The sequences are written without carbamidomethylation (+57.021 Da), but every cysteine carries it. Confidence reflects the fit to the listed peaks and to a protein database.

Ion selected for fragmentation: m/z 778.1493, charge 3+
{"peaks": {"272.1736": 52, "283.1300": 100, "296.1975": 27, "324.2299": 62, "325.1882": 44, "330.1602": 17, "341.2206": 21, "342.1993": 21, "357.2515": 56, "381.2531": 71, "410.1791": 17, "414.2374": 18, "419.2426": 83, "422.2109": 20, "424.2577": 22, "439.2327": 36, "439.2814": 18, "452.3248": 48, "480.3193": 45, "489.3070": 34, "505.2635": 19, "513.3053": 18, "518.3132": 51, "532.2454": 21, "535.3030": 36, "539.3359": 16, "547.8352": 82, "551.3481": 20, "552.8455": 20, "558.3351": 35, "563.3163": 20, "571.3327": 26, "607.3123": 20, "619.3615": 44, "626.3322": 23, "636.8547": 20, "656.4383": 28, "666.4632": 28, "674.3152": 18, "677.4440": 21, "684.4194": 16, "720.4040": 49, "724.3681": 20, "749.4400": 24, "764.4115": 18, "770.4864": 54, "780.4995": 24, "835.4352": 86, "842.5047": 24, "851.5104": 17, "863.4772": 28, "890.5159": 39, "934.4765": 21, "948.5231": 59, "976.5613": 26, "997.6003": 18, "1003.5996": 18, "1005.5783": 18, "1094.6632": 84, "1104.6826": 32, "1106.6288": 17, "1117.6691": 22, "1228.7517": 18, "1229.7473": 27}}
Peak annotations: y3 +LPK at 357.2515, y6 +PVL at 666.4632, y7 +N at 780.4995, y10 +PNI at 1104.6826, y10++ at 552.8455, b13 at 1228.7517, y4-H2O at 452.3248
Assignment: LLAGVTIAYGGVLPNINPVLLPK
Probability correct: 0.60
Neutral mass: 2331.426 Da

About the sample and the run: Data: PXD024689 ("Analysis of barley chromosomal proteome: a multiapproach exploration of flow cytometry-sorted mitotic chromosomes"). Source species: Hordeum vulgare. Experimental condition: strain: Morex. Proteolytic enzyme: trypsin. The data come from maXis.